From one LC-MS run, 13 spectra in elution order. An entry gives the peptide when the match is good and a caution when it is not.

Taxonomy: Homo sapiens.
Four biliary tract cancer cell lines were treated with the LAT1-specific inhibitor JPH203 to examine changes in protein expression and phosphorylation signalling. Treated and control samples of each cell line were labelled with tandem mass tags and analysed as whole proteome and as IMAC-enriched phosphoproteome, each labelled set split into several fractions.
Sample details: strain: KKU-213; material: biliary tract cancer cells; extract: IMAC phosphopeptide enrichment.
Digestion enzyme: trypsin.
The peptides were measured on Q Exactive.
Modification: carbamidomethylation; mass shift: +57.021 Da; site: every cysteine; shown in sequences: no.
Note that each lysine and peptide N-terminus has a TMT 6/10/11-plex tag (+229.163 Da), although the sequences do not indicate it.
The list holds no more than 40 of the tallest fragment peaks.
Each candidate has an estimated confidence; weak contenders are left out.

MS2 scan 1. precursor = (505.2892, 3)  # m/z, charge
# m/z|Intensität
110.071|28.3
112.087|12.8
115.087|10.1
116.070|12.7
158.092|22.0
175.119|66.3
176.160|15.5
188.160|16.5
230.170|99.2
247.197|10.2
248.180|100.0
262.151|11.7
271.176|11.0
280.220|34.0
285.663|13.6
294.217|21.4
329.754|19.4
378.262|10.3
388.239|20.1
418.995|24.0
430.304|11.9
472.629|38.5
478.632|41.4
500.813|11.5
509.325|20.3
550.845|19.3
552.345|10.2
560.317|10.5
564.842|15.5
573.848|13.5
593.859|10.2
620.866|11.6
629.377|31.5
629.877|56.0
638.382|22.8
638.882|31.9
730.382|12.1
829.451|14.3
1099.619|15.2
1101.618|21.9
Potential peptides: {"KVS[Phospho]TSGQIR": "90%", "KVST[Phospho]SGQIR": "10%"}
The peaks do not settle the modification site.
Backbone bonds with an ion: 3 of 8
Assigned peaks (top candidate): 112.087 -> imm(R-NH3); 158.092 -> y1-NH3; 175.119 -> y1; 230.170 -> whole tag; 271.176 -> y2-NH3; 294.217 -> b1++; 378.262 -> b3-H3PO4++; 472.629 -> p-H3PO4+++; 500.813 -> b6-H3PO4++; 560.317 -> y5; 564.842 -> b7-H3PO4++; 730.382 -> y7-H3PO4; 829.451 -> y8-H3PO4

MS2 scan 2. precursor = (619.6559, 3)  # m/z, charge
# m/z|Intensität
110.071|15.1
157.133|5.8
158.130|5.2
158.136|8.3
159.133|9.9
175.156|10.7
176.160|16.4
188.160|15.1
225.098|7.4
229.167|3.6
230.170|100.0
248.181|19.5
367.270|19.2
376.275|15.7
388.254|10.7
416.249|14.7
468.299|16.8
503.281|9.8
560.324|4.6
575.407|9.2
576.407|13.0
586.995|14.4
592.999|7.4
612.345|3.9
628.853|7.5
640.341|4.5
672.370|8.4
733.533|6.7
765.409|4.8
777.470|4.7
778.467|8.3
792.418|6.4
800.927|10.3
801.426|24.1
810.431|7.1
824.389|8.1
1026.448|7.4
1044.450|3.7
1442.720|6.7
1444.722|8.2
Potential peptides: {"WSHS[Phospho]DSDKK": "95%"}
Backbone bonds with an ion: 6 of 8
Assigned peaks: 110.071 -> imm(H); 230.170 -> whole tag; 367.270 -> y2++; 376.275 -> y1; 388.254 -> a1; 416.249 -> b1; 468.299 -> y4++; 503.281 -> b2; 560.324 -> y6-H3PO4++; 586.995 -> p-H3PO4+++; 612.345 -> a3; 628.853 -> y7-H3PO4++; 640.341 -> b3; 672.370 -> y8-H3PO4++; 733.533 -> y2; 824.389 -> b5-H3PO4; 1026.448 -> b7-H3PO4

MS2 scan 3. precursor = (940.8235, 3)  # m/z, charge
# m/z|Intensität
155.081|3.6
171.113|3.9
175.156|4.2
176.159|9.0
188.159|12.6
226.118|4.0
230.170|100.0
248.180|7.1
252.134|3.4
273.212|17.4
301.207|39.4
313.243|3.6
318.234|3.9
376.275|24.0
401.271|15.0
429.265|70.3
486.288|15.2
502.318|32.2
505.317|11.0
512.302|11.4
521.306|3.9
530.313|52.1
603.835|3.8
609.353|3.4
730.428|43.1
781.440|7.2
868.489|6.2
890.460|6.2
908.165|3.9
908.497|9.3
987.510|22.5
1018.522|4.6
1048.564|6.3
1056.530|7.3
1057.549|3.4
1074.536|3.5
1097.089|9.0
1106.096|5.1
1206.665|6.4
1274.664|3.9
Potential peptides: {"AQTPPGPSLSGSKS[Phospho]PCPQEK": "30%", "AQTPPGPS[Phospho]LSGSKSPCPQEK": "30%", "AQTPPGPSLSGS[Phospho]KSPCPQEK": "20%", "AQTPPGPSLS[Phospho]GSKSPCPQEK": "20%"}
The peaks do not settle the modification site.
Assigned peaks (top candidate): 155.081 -> internal-PG; 226.118 -> internal-PQ; 230.170 -> whole tag; 252.134 -> internal-PPG; 273.212 -> a1; 301.207 -> b1; 376.275 -> y1; 401.271 -> a2; 429.265 -> b2; 502.318 -> a3; 505.317 -> y2; 512.302 -> b3-H2O; 530.313 -> b3; 609.353 -> b4-H2O; 730.428 -> y4; 781.440 -> b6; 868.489 -> b14-H3PO4++; 890.460 -> y5; 908.165 -> p-H3PO4+++; 908.497 -> p-H3PO4+++ M+1; 987.510 -> y6; 1048.564 -> y16-H3PO4++; 1056.530 -> y7-H3PO4; 1097.089 -> y17-H3PO4++

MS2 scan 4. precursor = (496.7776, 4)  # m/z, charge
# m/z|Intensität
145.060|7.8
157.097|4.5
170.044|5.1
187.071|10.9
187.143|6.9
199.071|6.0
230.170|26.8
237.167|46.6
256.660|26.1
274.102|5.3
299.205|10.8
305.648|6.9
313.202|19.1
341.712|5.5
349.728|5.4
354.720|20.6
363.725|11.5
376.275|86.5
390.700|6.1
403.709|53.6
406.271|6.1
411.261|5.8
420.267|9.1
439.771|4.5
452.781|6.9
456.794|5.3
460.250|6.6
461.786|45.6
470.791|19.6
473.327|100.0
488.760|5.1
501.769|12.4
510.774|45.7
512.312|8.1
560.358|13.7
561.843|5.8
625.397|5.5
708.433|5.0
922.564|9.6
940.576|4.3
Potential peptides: {"RGS[Phospho]LTLTISGESPK": "99%"}
Backbone bonds with an ion: 4 of 13
Assigned peaks: 145.060 -> internal-SG; 187.071 -> internal-GE; 230.170 -> whole tag; 237.167 -> y2++; 256.660 -> b3-H3PO4++; 274.102 -> internal-SGE; 305.648 -> b3++; 313.202 -> b4-H3PO4++; 363.725 -> b5-H3PO4++; 376.275 -> y1; 403.709 -> b5-H2O++; 420.267 -> b6-H3PO4++; 460.250 -> b6-H2O++; 470.791 -> b7-H3PO4++; 473.327 -> y2; 510.774 -> b7-H2O++; 512.312 -> b3-H3PO4; 560.358 -> y3; 625.397 -> b4-H3PO4; 940.576 -> b7-H3PO4

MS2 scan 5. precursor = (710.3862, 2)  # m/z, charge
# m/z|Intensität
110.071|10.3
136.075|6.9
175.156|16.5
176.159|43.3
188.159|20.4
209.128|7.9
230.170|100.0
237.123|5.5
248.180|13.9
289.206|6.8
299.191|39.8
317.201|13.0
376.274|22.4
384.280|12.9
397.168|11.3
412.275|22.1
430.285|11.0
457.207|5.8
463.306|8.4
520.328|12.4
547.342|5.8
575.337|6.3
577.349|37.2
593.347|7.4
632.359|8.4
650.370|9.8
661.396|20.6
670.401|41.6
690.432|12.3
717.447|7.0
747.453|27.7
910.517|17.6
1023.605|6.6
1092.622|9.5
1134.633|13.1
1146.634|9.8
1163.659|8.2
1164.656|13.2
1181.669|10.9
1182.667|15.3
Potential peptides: {"S[Phospho]LYGLGGSK": "99%"}
Backbone bonds with an ion: 8 of 8
Assigned peaks: 136.075 -> imm(Y); 230.170 -> whole tag; 376.274 -> y1; 397.168 -> b1; 412.275 -> b2-H3PO4; 463.306 -> y2; 520.328 -> y3; 575.337 -> b3-H3PO4; 577.349 -> y4; 632.359 -> b4-H3PO4; 661.396 -> p-H3PO4++; 690.432 -> y5; 747.453 -> y6; 910.517 -> y7; 1023.605 -> y8

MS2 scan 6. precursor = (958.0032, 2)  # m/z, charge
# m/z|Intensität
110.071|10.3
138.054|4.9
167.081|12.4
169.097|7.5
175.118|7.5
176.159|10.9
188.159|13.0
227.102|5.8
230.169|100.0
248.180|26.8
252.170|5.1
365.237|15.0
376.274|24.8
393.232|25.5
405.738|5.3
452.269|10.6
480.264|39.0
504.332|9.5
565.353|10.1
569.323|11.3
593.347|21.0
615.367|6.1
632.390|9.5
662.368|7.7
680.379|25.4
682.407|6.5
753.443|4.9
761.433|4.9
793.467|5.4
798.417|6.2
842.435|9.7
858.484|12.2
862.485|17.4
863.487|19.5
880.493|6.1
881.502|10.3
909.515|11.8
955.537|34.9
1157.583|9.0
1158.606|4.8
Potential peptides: {"YSISLS[Phospho]PPEQQK": "99%"}
Backbone bonds with an ion: 11 of 11
Assigned peaks: 227.102 -> internal-PE; 230.169 -> whole tag; 365.237 -> a1; 376.274 -> y1; 393.232 -> b1; 452.269 -> a2; 480.264 -> b2; 504.332 -> y2; 565.353 -> a3; 569.323 -> y8-H3PO4++; 593.347 -> b3; 615.367 -> y3-NH3; 632.390 -> y3; 662.368 -> b4-H2O; 680.379 -> b4; 761.433 -> y4; 793.467 -> b5; 858.484 -> y5; 862.485 -> b6-H3PO4; 955.537 -> y6

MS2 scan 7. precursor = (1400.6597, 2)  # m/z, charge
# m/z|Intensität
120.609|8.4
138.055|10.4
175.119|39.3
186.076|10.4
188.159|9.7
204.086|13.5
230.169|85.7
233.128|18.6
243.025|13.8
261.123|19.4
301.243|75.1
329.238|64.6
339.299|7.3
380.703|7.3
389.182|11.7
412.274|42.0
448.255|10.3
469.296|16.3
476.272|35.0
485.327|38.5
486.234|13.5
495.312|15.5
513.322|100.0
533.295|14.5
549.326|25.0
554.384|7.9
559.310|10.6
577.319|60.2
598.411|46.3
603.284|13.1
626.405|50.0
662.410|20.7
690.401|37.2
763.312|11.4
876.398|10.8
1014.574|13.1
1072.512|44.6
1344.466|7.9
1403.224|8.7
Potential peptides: {"VM[Oxidation]TIPYQPMPASS[Phospho]PVICAGGQDR": "65%", "VM[Oxidation]TIPY[Phospho]QPMPASSPVICAGGQDR": "15%", "VM[Oxidation]TIPYQPMPAS[Phospho]SPVICAGGQDR": "10%"}
The peaks do not settle the modification site.
Assigned peaks (top candidate): 175.119 -> y1; 230.169 -> whole tag; 233.128 -> internal-PY-CO; 261.123 -> internal-PY; 301.243 -> a1; 329.238 -> b1; 389.182 -> internal-PYQ; 412.274 -> b2-CH4SO; 476.272 -> b2; 486.234 -> internal-PYQP; 513.322 -> b3-CH4SO; 549.326 -> a3; 559.310 -> b3-H2O; 577.319 -> b3; 603.284 -> y6; 626.405 -> b4-CH4SO; 662.410 -> a4; 690.401 -> b4; 763.312 -> y7; 876.398 -> y8; 1014.574 -> b7-CH4SO; 1072.512 -> y10

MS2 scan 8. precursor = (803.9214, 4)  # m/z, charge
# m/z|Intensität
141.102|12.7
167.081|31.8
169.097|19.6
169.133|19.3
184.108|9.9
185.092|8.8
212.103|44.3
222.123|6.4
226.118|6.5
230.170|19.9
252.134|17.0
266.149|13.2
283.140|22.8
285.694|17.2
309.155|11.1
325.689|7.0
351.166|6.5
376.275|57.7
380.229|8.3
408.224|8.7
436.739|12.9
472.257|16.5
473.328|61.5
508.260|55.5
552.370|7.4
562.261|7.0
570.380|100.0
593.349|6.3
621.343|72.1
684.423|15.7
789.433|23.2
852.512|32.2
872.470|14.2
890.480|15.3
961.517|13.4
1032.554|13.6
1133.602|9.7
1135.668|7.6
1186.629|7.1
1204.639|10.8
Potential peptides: {"YDIPATAATATS[Phospho]PTPNPVPSVPANPPK": "60%", "YDIPATAATATSPT[Phospho]PNPVPSVPANPPK": "30%", "YDIPATAATAT[Phospho]SPTPNPVPSVPANPPK": "5%"}
The peaks do not settle the modification site.
Assigned peaks (top candidate): 141.102 -> internal-PA-CO; 167.081 -> internal-PS-H2O; 169.097 -> internal-PA; 184.108 -> internal-PN-CO; 185.092 -> internal-PS; 212.103 -> internal-PN; 230.170 -> whole tag; 283.140 -> internal-PAN; 285.694 -> y3++; 309.155 -> internal-PNP; 376.275 -> y1; 408.224 -> internal-PNPV; 473.328 -> y2; 508.260 -> b2; 552.370 -> y3-H2O; 570.380 -> y3; 593.349 -> a3; 621.343 -> b3; 684.423 -> y4; 789.433 -> b5; 852.512 -> y6; 872.470 -> b6-H2O; 890.480 -> b6; 961.517 -> b7; 1032.554 -> b8; 1133.602 -> b9; 1135.668 -> y9; 1186.629 -> b10-H2O; 1204.639 -> b10

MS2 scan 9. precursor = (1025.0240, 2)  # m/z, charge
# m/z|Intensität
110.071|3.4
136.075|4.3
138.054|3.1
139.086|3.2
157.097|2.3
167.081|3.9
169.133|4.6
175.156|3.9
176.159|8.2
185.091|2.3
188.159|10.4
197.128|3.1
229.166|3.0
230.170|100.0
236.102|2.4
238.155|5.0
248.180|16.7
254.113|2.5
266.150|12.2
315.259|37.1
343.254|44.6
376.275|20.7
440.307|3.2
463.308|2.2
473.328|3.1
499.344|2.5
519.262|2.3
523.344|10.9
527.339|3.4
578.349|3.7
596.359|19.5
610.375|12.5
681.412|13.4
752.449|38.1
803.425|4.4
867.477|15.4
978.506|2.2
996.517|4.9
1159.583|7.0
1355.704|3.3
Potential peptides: {"LPSS[Phospho]PVYEDAASFK": "98%"}
Backbone bonds with an ion: 12 of 13
Assigned peaks: 136.075 -> imm(Y); 157.097 -> internal-PS-CO; 167.081 -> internal-PS-H2O; 169.133 -> internal-PV-CO; 185.091 -> internal-PS; 197.128 -> internal-PV; 230.170 -> whole tag; 315.259 -> a1; 343.254 -> b1; 376.275 -> y1; 440.307 -> b2; 499.344 -> a3; 523.344 -> y2; 527.339 -> b3; 596.359 -> b4-H3PO4; 610.375 -> y3; 681.412 -> y4; 752.449 -> y5; 867.477 -> y6; 978.506 -> y7-H2O; 996.517 -> y7; 1159.583 -> y8; 1355.704 -> y10

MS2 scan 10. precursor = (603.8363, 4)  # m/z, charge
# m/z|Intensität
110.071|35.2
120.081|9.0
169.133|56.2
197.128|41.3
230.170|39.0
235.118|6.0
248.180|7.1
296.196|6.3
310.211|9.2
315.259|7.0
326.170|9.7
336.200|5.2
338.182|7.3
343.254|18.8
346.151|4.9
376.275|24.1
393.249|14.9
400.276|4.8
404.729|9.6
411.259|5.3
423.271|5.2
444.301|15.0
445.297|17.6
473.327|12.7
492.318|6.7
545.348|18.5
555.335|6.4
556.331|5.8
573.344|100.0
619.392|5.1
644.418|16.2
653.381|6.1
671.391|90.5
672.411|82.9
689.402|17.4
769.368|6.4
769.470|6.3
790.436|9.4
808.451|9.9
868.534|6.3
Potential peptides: {"LTEVPVEPVLTVHPES[Phospho]K": "99%"}
Backbone bonds with an ion: 8 of 16
Assigned peaks: 110.071 -> imm(H); 169.133 -> internal-VP-CO; 197.128 -> internal-VP; 230.170 -> whole tag; 235.118 -> internal-HP; 296.196 -> internal-VPV; 310.211 -> internal-PVL; 315.259 -> a1; 326.170 -> internal-EVP; 336.200 -> y4-H3PO4++; 338.182 -> internal-TVH; 343.254 -> b1; 376.275 -> y1; 404.729 -> y5-H3PO4++; 411.259 -> internal-PVLT; 444.301 -> b2; 445.297 -> y2-H3PO4; 545.348 -> a3; 555.335 -> b3-H2O; 573.344 -> b3; 644.418 -> a4; 671.391 -> y4-H3PO4; 672.411 -> b4; 769.368 -> y4; 769.470 -> b5; 808.451 -> y5-H3PO4; 868.534 -> b6

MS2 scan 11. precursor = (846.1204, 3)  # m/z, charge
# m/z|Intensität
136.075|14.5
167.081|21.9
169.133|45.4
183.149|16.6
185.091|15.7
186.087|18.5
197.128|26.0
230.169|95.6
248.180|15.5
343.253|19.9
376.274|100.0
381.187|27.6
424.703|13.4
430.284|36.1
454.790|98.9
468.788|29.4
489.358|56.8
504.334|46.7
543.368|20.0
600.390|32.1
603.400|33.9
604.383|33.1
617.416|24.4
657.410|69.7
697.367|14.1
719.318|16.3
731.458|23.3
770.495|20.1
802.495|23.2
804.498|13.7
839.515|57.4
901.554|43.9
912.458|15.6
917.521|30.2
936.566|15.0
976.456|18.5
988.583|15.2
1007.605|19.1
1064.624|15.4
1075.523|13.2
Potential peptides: {"LSLGGIS[Phospho]PAGQETVDANLQK": "99%"}
Backbone bonds with an ion: 12 of 19
Assigned peaks: 186.087 -> internal-GQ; 230.169 -> whole tag; 343.253 -> b1; 376.274 -> y1; 430.284 -> b2; 504.334 -> y2; 543.368 -> b3; 600.390 -> b4; 617.416 -> y3; 657.410 -> b5; 731.458 -> y4; 770.495 -> b6; 802.495 -> y5; 839.515 -> b7-H3PO4; 917.521 -> y6; 936.566 -> b8-H3PO4; 1007.605 -> b9-H3PO4; 1064.624 -> b10-H3PO4

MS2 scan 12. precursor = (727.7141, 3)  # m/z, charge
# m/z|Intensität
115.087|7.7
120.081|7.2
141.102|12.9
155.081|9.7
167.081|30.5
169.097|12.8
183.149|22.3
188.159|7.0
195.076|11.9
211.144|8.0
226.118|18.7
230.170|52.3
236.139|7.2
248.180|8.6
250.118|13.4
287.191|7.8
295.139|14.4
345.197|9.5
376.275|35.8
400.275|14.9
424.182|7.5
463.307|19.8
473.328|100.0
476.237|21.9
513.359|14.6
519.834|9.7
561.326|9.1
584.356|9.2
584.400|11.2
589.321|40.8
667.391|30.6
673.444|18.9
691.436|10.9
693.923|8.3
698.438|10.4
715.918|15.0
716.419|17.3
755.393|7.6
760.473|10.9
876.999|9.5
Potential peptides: {"DMLPS[Phospho]PEQTLSPLSK": "90%", "DMLPSPEQT[Phospho]LSPLSK": "5%"}
The peaks do not settle the modification site.
Backbone bonds with an ion: 7 of 14
Assigned peaks (top candidate): 230.170 -> whole tag; 345.197 -> b1; 376.275 -> y1; 463.307 -> y2; 476.237 -> b2; 561.326 -> a3; 589.321 -> b3; 673.444 -> y4; 755.393 -> b5-H3PO4; 760.473 -> y5

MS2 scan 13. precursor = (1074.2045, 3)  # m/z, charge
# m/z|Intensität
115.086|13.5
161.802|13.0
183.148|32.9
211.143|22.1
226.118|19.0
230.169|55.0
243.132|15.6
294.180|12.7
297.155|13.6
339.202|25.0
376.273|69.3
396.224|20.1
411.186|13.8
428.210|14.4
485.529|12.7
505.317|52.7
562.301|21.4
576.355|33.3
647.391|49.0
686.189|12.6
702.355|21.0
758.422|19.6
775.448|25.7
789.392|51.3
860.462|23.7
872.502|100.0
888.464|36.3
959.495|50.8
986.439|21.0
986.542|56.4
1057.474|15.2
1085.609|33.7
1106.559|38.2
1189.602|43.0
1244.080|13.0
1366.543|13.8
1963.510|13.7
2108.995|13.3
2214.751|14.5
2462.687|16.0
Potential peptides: {"SSGTAS[Phospho]SVAFT[Phospho]PLQGLEIVNPQAAEK": "80%", "SSGTASS[Phospho]VAFT[Phospho]PLQGLEIVNPQAAEK": "20%"}
The peaks do not settle the modification site.
Assigned peaks (top candidate): 183.148 -> internal-PL-CO; 211.143 -> internal-PL; 226.118 -> internal-PQ; 230.169 -> whole tag; 243.132 -> internal-LE; 297.155 -> internal-PQA; 339.202 -> internal-PLQ; 376.273 -> y1; 396.224 -> internal-PLQG; 428.210 -> internal-QGLE; 505.317 -> y2; 562.301 -> b4; 576.355 -> y3; 647.391 -> y4; 702.355 -> b6-H3PO4; 758.422 -> y5-NH3; 775.448 -> y5; 789.392 -> b7-H3PO4; 872.502 -> y6; 888.464 -> b8-H3PO4; 959.495 -> b9-H3PO4; 986.439 -> b8; 986.542 -> y7; 1057.474 -> b9; 1085.609 -> y8; 1106.559 -> b10-H3PO4